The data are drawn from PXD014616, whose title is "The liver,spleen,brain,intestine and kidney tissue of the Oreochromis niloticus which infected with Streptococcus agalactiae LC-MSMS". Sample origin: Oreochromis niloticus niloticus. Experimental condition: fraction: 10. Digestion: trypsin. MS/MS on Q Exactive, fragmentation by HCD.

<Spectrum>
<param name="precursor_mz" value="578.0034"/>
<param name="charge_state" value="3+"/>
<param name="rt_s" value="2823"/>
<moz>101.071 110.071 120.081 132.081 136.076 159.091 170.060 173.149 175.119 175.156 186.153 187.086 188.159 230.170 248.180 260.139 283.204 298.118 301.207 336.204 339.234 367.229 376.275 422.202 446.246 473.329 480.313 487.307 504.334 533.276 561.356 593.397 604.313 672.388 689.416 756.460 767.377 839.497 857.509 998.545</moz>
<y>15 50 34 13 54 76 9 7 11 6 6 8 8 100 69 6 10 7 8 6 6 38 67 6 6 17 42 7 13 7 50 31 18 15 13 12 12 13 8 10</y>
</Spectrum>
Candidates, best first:
1. [+229.1629]-HIIYTWQGQK[+229.1629] - confident
Precursor mass error: +0.6 ppm; Matched intensity: 68%; Backbone bonds with an ion: 9 of 9; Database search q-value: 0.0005; Order not fixed by the main ion series: none
Fragment annotation: imm. Q (101.071) | imm. H (110.071) | imm. Y (136.076) | imm. W (159.091) | intact tag (230.170) | a1 (339.234) | b1 (367.229) | y1 (376.275) | b2 (480.313) | y2-17 (487.307) | y2 (504.334) | y3 (561.356) | b3 (593.397) | y4-17 (672.388) | y4 (689.416) | b4 (756.460) | b5-18 (839.497) | b5 (857.509)